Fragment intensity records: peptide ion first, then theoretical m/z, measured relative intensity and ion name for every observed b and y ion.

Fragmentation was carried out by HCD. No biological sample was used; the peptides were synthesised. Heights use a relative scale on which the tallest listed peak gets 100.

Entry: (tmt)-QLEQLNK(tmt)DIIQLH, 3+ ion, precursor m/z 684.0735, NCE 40
- 714.417; 100 b8^2
- 156.077; 73 y1
- 770.959; 28 b9^2
- 600.355; 17 b3
- 358.229; 16 b1
- 728.414; 16 b4
- 827.501; 16 b10^2
- 269.161; 12 y2
- 471.313; 12 b2
- 891.530; 10 b11^2
- 656.903; 5 b7^2
- 841.498; 5 b5
- 955.541; 4 b6
- 397.219; 1 y3

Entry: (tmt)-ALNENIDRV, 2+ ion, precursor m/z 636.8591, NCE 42
- 274.187; 100 y2
- 301.207; 64 b1
- 771.420; 64 b5
- 657.377; 62 b4
- 528.334; 50 b3
- 414.291; 37 b2
- 999.531; 35 b7
- 616.341; 19 y5
- 972.511; 19 y8
- 578.320; 12 b8^2
- 859.427; 11 y7
- 502.298; 8 y4
- 389.214; 6 y3

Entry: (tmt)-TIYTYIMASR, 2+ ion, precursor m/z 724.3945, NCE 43
- 175.119; 100 y1
- 331.218; 58 b1
- 708.413; 51 b4
- 871.476; 39 b5
- 444.302; 30 b2
- 607.365; 28 b3
- 1004.487; 16 y8
- 984.560; 13 b6
- 841.424; 10 y7
- 262.151; 9 y2
- 464.229; 9 y4
- 577.313; 8 y5
- 1273.670; 8 b9
- 333.188; 6 y3
- 740.376; 6 y6

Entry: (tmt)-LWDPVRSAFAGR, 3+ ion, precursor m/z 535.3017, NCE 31
- 480.772; 100 y9^2
- 644.361; 47 b3
- 608.315; 3 y6
- 175.119; 2 y1
- 343.254; 2 b1
- 715.393; 2 b11^2
- 521.283; 1 y5
- 529.334; 1 b2
- 631.325; 1 y11^2
- 651.364; 1 b9^2
- 686.882; 1 b10^2

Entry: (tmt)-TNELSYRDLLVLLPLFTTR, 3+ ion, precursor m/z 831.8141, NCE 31
- 880.511; 100 b13^2
- 604.809; 67 b8^2
- 734.420; 67 y6
- 767.427; 67 b11^2
- 823.969; 67 b12^2
- 960.588; 67 y8
- 1059.656; 33 y9

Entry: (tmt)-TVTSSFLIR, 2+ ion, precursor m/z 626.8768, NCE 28
- 175.119; 100 y1
- 331.218; 36 b1
- 965.551; 36 b7
- 852.466; 25 b6
- 1078.635; 24 b8
- 430.286; 20 b2
- 922.536; 18 y8
- 823.467; 17 y7
- 705.398; 13 b5
- 531.334; 10 b3
- 722.420; 9 y6
- 288.203; 6 y2
- 635.388; 4 y5
- 401.287; 3 y3
- 548.355; 3 y4